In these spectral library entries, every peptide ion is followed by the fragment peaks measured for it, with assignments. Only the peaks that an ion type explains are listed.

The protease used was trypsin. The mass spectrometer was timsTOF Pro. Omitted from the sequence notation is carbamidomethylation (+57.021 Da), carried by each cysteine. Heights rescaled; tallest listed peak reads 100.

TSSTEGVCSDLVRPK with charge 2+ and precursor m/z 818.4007
359.160 1 b4-H2O
400.266 4 y3
488.196 2 b5-H2O
499.331 2 y4
506.212 2 b5
545.218 3 b6-H2O
563.230 1 b6
565.799 1 y10++
612.414 4 y5
621.821 1 y11-NH3++
644.283 4 b7-H2O
662.299 3 b7
727.445 1 y6
809.897 1 precursor-NH3++
814.471 6 y7
974.505 19 y8
1073.590 1 y9
1130.597 9 y10
1259.637 7 y11
1429.705 1 y13-H2O
1447.715 7 y13
1534.741 4 y14
1635.795 100 precursor
Confidence: 99%

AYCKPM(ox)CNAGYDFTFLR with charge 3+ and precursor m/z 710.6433
435.274 19 y3
536.320 35 y4
590.204 20 PM(ox)CNA internal
683.385 77 y5
767.318 13 b6
772.349 21 y13-CH4SO++
798.412 99 y6
804.353 17 y13++
804.855 27 y13++ 13C
948.410 66 y15++
961.476 35 y7
1018.500 100 y8
1089.532 44 y9
1112.425 12 b9
1735.790 34 y14
1831.812 31 y15-CH4SO
1877.789 29 y15-H2O
Confidence: 99%

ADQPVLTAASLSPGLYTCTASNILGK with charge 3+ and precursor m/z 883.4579
317.219 8 y3
511.250 12 b5
532.277 4 PGLYT internal
544.346 4 y5
624.334 19 b6
631.375 5 y6
697.386 4 a7
702.410 8 y7
725.379 9 b7
796.417 11 b8
803.463 19 y8
867.453 7 b9
937.475 4 b10-NH3
962.487 23 y19++
1049.561 13 b11-H2O
1064.535 21 y10
1136.597 6 b12-H2O
1154.604 19 b12
1227.594 13 y11
1308.676 5 b14
1340.679 6 y12
1494.758 100 y14
1581.793 23 y15
1852.943 7 y18
1906.954 6 y19-NH3
2025.027 6 y20
2120.090 6 y21-H2O
2138.124 5 y21
2315.098 7 b23-NH3
2316.212 5 y23-H2O
Confidence: 99%

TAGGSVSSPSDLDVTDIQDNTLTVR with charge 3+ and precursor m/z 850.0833
375.234 14 y3
431.174 10 SDLD internal
465.239 12 y8-NH3++
528.227 26 PSDLD internal
530.295 10 y9++
542.250 9 b7-H2O
560.266 13 b7
629.287 11 b8-H2O
647.298 20 b8
703.402 12 y6
818.436 68 y7
928.475 10 y8-H2O
946.493 100 y8
1029.978 9 y19-NH3++
1059.576 38 y9
1174.529 32 b13
1174.607 21 y10
1273.588 55 b14
1275.649 19 y11
1489.679 9 b16
1901.946 24 y17
1988.961 14 y18
Confidence: 99%

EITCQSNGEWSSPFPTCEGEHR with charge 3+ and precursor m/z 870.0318
486.198 13 b4-H2O
498.234 9 y4
627.283 14 y5
632.268 11 b5
787.308 20 y6
985.412 100 y8
988.917 11 y17++
1019.406 13 b9
1044.431 13 y18-NH3++
1174.975 7 y20-NH3++
1229.540 6 y10
1316.561 35 y11
2104.868 29 y18
2365.946 77 y20
Confidence: 99%